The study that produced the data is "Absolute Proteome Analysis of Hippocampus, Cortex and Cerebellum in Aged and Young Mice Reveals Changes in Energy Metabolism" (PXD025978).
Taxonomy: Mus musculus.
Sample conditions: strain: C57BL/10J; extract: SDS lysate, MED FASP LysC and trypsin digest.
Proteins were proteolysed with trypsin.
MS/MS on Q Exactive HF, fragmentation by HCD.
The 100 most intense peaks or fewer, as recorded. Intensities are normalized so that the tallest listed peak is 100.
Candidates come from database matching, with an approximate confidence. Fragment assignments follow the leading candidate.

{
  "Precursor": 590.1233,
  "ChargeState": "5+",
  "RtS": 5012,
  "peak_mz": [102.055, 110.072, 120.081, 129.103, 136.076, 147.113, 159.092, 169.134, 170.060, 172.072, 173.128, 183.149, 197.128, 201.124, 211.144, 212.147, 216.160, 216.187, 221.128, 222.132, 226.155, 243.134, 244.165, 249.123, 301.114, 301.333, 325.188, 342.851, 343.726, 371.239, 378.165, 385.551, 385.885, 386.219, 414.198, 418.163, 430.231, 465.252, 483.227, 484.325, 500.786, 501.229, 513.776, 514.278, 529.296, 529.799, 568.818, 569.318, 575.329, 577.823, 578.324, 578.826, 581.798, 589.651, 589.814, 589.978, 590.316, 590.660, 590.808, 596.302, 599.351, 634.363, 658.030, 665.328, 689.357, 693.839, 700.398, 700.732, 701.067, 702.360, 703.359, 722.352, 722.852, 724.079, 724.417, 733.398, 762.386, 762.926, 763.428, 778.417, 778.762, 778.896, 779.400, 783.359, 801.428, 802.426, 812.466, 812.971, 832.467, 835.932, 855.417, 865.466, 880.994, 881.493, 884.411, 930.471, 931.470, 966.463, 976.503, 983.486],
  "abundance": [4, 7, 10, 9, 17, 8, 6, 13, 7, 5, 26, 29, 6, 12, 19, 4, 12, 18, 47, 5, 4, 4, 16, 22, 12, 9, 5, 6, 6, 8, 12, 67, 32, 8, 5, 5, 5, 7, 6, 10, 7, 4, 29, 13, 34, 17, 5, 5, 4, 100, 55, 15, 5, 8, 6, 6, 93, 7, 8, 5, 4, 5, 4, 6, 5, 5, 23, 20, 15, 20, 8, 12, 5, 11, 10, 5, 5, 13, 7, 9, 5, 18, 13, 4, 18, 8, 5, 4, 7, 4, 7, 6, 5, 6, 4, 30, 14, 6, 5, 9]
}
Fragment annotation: y1 = 147.113 | y6 2+ = 343.726 | y10 2+ = 500.786 | y11 2+ = 529.296 | y12 2+ = 577.823 | y12 3+ = 385.551 | y13 2+ = 634.363 | y16 2+ = 762.926 | y17 2+ = 812.466 | y18 2+ = 880.994 | y21 3+ = 700.398 | y22 3+ = 724.079 | b2 = 201.124 | b5 = 501.229 | y1-H2O = 129.103 | y12-H2O 2+ = 568.818 | b5-H2O = 483.227 | b6-H2O = 596.302 | a2 = 173.128 | internal NGE = 301.114 | internal LPGG = 325.188 | internal INGE = 414.198 | internal PLQHV = 575.329 | imm E = 102.055 | imm H = 110.072 | imm Y = 136.076 | y12 3+ isotope = 385.885 | y12 3+ 2nd isotope = 386.219 | y11 2+ isotope = 529.799 | y12-H2O 2+ isotope = 569.318 | y12 2+ isotope = 578.324 | y12 2+ 2nd isotope = 578.826 | y21 3+ isotope = 700.732 | y21 3+ 2nd isotope = 701.067 | y22 3+ isotope = 724.417 | y16 2+ isotope = 763.428 | y17 2+ isotope = 812.971 | y18 2+ isotope = 881.493
Candidates:
* SINGELYAPLQHVSAVLPGGAADRAGVRK 0.99
Modified residues: none; Chemical formula: C129H212N40O39; Monoisotopic mass: 2945.5835 Da; Precursor mass error: -1.2 ppm; Share of listed intensity explained: 46%; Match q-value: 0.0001; Protein match: Sorting nexin-27 (Snx27, Q3UHD6); Observed mass: 2945.580 Da; Residues the ladder does not order: S1-I2, N3-E5, L6-Y7, P9-Q11, S14-V16, G20-D23, R24-R28